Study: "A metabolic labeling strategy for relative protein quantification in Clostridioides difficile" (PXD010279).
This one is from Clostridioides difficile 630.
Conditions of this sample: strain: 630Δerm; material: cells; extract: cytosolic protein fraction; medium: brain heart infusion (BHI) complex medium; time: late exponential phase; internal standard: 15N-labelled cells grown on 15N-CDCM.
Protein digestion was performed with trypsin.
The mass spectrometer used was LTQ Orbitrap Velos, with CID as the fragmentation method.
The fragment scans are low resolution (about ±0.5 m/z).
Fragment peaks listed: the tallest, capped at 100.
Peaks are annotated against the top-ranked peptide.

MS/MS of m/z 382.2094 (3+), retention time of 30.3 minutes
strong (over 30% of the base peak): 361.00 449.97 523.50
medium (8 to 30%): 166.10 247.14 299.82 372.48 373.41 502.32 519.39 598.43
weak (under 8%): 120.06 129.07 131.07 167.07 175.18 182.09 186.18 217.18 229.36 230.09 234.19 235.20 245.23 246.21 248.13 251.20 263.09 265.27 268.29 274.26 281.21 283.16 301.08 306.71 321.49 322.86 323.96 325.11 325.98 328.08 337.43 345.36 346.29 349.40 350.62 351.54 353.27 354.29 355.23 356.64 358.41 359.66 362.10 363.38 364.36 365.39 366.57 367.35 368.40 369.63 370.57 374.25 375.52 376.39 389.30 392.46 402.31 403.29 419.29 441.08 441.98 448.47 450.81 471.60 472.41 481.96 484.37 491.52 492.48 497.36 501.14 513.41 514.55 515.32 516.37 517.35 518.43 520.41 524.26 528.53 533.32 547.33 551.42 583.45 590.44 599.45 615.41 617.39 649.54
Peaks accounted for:
* 247.14 = b2
* 299.82 = y5^2+
* 372.48 = b7^2+
* 402.31 = y3
* 403.29 = y3 13C
* 419.29 = b4
* 449.97 = y8^2+
* 523.50 = y9^2+
* 598.43 = y5
* 599.45 = y5 13C
Best match: VM(+15.99)DGKPVNIR
Confidence: 0.99
Formula: C48H85N15O15S; Precursor error: -0.6 ppm; Explained intensity: 41%; Bond coverage: 5 of 9; Source protein: Pyruvate, phosphate dikinase (ppdK, Q181Z4); Location: 609-618; Residues the ladder does not order: D3-G4, P6-V7, N8-R10